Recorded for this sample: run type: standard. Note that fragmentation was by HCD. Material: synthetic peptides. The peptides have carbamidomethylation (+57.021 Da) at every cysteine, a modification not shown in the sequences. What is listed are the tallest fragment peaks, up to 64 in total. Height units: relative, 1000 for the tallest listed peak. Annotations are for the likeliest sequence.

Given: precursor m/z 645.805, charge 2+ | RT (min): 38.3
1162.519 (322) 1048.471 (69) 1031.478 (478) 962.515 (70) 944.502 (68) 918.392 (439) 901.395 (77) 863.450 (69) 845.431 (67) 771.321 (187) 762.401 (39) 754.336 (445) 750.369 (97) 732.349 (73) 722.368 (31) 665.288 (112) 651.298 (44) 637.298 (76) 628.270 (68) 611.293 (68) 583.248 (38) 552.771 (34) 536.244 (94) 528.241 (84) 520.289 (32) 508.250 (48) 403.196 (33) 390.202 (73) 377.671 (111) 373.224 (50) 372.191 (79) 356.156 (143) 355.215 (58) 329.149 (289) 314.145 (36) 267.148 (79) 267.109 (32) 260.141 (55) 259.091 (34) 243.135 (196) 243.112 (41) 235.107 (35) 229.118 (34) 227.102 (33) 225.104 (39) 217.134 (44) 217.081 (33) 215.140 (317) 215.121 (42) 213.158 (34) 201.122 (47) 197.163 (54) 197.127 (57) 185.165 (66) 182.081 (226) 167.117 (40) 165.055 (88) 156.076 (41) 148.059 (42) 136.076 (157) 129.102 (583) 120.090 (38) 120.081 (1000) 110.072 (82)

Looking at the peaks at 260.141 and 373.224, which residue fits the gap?
gap=113.083; residue=leucine or isoleucine (L/I); residue mass=113.084

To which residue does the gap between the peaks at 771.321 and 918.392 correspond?
The separation is 147.071, consistent with phenylalanine (F) at residue mass 147.068.

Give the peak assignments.
mz,ion
611.293,y4
771.321,y5 +C
918.392,y6 +F
1031.478,y7 +I
1162.519,y8 +M
260.141,b2 +KM
373.224,b3 +I
520.289,b4 +F
243.112,b2-17
355.215,b3-18
637.298,parent-17^2+
120.081,imm(F)
136.076,imm(Y)

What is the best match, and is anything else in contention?
KMIFCSRYW 90%

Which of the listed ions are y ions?
y4, y5, y6, y7 and y8.